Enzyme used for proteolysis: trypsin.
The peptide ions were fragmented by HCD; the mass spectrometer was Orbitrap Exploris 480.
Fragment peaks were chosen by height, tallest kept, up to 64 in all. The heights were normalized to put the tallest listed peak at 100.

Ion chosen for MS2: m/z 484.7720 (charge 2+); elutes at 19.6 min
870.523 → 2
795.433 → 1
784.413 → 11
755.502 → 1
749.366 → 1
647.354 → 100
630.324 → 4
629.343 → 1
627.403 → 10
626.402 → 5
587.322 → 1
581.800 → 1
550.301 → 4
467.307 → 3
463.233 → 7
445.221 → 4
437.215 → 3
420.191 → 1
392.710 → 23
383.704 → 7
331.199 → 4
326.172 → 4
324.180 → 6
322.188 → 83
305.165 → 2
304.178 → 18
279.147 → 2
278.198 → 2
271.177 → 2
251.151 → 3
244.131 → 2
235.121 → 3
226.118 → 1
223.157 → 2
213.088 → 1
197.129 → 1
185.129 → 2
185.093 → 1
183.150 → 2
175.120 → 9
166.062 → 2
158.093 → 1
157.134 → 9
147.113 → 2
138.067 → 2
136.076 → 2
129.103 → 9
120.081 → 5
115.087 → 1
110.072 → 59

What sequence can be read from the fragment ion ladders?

At charge 2+, a precursor m/z of 484.7720 gives a neutral mass of 967.529 Da.

y ladder (C-terminus first), start = water + proton (19.018):
y1 175.120: +156.102 = R
y3 437.215: +262.095 = a gap that fits D + F, or M + M (order open)
y4 550.301: +113.086 = L/I
y6 784.413: +234.112 = a gap that fits A + Y, or F + S, or H + P (order open)
The last y ion falls 184.12 short of MH+, which corresponds to a gap that fits A + L/I (order open)

b-ion series, N-terminus onward, starting at 1.007 (a proton):
b2 185.129: +184.122 = a gap that fits A + L/I (order open)
b3 322.188: +137.059 = H
b 647.354: +325.166 = an open gap
From the last b ion to the whole peptide (MH+ - H2O): 303.17 = a gap that fits F + R (order open)

Across the two ladders, b 322.188 to the complement of y 550.301: 97.05 = P
Across the two ladders, b 647.354 to the complement of y 437.215: 115.03 = D
Across the two ladders, b 647.354 to the complement of y 175.120: 147.07 = F

These steps get as far as [184.122 Da]HPLDFR, leaving the gaps open. Mass does not tell L from I, so L stands for either.

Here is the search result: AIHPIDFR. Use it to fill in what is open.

184.122 Da is AI, whose residues add up to 184.121.
The whole peptide comes to 967.524 Da, against 967.529 measured.

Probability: 0.99
Peak identities:
110.072  imm(H)
120.081  imm(F)
157.134  a2
158.093  y1-NH3
175.120  y1
185.129  b2
223.157  int(IH-CO)
235.121  int(HP)
251.151  int(IH)
304.178  b3-H2O
305.165  y2-NH3
322.188  b3
324.180  b6^2+
326.172  int(PID)
383.704  y6-H2O^2+
392.710  y6^2+
420.191  y3-NH3
437.215  y3
463.233  int(HPID)
550.301  y4
629.343  b6-H2O
630.324  y5-NH3
647.354  b6
784.413  y6